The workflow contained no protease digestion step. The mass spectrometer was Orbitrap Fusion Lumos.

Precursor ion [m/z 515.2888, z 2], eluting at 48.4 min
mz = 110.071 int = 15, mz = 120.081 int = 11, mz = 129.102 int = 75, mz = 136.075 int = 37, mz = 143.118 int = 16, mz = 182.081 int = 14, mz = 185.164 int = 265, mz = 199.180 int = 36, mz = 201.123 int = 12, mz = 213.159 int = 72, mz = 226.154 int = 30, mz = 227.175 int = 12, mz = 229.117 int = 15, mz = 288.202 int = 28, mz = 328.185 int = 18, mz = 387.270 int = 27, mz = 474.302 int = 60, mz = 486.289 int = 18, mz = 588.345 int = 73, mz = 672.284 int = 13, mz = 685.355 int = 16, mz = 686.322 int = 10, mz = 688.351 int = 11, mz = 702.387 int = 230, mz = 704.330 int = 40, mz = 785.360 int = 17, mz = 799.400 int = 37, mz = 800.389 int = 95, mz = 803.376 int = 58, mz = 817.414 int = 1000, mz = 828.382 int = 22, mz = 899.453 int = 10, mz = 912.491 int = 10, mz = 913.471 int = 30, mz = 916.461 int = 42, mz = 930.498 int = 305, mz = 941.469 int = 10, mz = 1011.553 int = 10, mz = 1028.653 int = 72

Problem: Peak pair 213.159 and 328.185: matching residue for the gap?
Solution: A gap of 115.026 fits aspartate (D), residue mass 115.027.

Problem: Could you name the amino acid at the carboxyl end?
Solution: The residue is leucine or isoleucine (L/I).

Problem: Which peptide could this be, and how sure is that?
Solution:
#1 VLDNNSVRL: near certain, 99%

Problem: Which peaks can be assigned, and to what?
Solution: 817.41 [y7], 930.50 [y8], 185.16 [a2], 702.39 [y6], 800.39 [y7-NH3], 588.35 [y5], 213.16 [b2], 474.30 [y4], 799.40 [y7-H2O], 913.47 [y8-NH3], 288.20 [y2], 387.27 [y3], 328.19 [b3], 685.36 [y6-NH3], 229.12 [internal LD], 201.12 [internal LD-CO], 912.49 [y8-H2O]

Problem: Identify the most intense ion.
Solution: The ion observed at m/z 817.414 is y7. It represents the last 7 residues (DNNSVRL), charge 1+.

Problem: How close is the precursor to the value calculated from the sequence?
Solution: The calculated value is m/z 515.2880, and the resulting error is +1.5 ppm.

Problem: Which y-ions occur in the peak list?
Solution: y2, y3, y4, y5, y6, y7 and y8.

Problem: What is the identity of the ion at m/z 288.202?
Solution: m/z 288.202 is identified as y2, representing the last 2 residues (RL), charge 1+.